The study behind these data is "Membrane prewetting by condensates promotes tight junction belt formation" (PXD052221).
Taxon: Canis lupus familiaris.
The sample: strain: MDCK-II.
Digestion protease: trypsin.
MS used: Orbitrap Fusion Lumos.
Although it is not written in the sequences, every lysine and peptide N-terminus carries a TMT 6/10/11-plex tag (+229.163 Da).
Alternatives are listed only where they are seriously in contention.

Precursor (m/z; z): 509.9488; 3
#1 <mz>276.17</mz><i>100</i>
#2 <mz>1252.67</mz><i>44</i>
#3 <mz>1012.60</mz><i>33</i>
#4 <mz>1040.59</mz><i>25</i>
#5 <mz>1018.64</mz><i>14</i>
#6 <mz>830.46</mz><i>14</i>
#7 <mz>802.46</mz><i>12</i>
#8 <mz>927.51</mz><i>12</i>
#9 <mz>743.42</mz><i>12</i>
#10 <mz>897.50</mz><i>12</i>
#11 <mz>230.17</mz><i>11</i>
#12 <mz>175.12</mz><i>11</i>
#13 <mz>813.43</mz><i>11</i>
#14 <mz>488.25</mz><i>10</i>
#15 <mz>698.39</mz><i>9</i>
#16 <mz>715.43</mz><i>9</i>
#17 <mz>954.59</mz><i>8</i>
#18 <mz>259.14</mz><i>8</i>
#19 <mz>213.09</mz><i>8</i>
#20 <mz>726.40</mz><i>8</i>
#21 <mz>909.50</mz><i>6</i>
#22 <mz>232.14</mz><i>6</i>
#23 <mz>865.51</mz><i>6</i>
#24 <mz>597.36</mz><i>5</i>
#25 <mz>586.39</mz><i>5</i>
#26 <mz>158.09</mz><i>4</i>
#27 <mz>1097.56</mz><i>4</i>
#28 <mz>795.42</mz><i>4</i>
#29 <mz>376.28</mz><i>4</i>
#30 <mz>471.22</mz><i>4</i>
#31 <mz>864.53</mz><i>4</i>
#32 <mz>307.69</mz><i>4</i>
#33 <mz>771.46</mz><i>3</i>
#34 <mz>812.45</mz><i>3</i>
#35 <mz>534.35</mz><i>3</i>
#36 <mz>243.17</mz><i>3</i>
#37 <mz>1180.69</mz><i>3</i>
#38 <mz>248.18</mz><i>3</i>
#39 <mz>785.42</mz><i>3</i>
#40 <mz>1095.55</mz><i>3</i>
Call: VREESPLPDTR
Confidence in the match: 99%
Other candidates: none close
Calculated mass: 1526.8256 Da; Precursor mass error: -0.6 ppm; Intensity explained: 83%; Bonds covered: 8 of 10; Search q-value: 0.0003
Fragment assignments: {"158.09": "y(1)-NH3", "175.12": "y(1)", "213.09": "int. PD", "230.17": "cleaved tag", "243.17": "b(2)++", "259.14": "y(2)-NH3", "276.17": "y(2)", "307.69": "b(3)++", "471.22": "y(4)-NH3", "488.25": "y(4)", "586.39": "a(3)", "597.36": "b(3)-NH3", "698.39": "y(6)", "715.43": "a(4)", "726.40": "b(4)-NH3", "743.42": "b(4)", "785.42": "y(7)", "802.46": "a(5)", "812.45": "b(5)-H2O", "813.43": "b(5)-NH3", "830.46": "b(5)", "909.50": "b(6)-H2O", "927.51": "b(6)", "1012.60": "a(7)", "1040.59": "b(7)", "1252.67": "b(9)"}